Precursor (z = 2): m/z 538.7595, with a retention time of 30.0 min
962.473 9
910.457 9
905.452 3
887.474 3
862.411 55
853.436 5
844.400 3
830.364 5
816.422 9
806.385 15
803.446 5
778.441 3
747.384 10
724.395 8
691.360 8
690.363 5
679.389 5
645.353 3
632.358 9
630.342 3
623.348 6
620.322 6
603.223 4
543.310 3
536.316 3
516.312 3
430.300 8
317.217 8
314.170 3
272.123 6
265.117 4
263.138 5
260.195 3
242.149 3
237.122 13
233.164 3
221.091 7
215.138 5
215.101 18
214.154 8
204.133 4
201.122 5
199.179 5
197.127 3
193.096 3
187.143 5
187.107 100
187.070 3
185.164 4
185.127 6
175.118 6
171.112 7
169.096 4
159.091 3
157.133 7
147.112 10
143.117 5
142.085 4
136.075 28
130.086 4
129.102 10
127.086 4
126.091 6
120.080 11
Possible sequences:
1. DVDDSDLGLK 0.99
Mods: none; Matched intensity: 46%; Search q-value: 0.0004; Measured neutral mass: 1075.504 Da
Ion assignments: y1-H2O = 129.10, y1-NH3 = 130.09, internal-LG-CO = 143.12, y1 = 147.11, internal-LG = 171.11, a2 = 187.11, b2 = 215.10, y2 = 260.20, y3 = 317.22, y4 = 430.30, y6 = 632.36, y7 = 747.38, y8-H2O = 844.40, y8 = 862.41

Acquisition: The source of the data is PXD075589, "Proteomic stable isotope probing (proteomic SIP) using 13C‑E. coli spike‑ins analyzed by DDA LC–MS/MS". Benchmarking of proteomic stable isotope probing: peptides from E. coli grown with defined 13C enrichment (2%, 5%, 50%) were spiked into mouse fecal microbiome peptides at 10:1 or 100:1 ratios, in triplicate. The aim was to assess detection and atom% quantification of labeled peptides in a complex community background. Sample conditions: organism: mouse gut microbiome with Escherichia coli spike-in; material: feces peptides spiked with E. coli peptides; treatment: 13C-labeled E. coli peptide spike-in; dose: 50 atom% 13C. The digest was prepared with trypsin. Instrument = Orbitrap Fusion; fragmentation = HCD.